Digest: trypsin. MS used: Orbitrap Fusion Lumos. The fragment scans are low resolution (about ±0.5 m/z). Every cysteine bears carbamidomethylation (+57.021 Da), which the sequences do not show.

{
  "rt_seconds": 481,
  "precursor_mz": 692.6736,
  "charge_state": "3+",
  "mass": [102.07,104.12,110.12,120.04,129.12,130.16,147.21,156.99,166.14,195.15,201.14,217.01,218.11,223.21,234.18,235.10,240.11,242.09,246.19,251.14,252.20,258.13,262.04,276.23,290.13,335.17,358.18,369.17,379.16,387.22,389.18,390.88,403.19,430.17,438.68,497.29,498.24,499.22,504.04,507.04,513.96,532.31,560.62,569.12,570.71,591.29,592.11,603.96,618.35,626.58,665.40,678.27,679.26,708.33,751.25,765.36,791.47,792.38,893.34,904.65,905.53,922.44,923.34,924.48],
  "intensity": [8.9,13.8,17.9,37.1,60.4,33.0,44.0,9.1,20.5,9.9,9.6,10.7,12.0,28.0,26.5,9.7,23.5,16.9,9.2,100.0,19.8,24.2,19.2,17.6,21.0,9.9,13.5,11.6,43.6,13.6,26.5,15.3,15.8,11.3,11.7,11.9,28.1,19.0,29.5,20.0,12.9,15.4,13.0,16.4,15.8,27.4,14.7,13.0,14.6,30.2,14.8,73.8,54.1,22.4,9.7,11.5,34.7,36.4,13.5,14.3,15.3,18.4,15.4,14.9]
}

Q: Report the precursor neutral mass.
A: From (m/z − 1.00728) × 3 we get 2074.999 Da.

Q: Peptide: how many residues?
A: Residues: 17.

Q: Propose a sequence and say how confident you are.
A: LHQKEEQFNMLSSDLEK (prob. 0.99)

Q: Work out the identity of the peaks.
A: 147.21 (y1+), 276.23 (y2+), 389.18 (y3+), 195.15 (y3++), 591.29 (y5+), 678.27 (y6+), 791.47 (y7+), 922.44 (y8+), 251.14 (b2+), 379.16 (b3+), 765.36 (b6+), 893.34 (b7+), 129.12 (y1-H2O+), 258.13 (y2-H2O+), 223.21 (a2+), 104.12 (immonium M), 110.12 (immonium H), 120.04 (immonium F)

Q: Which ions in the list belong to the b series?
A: b2, b3, b6 and b7.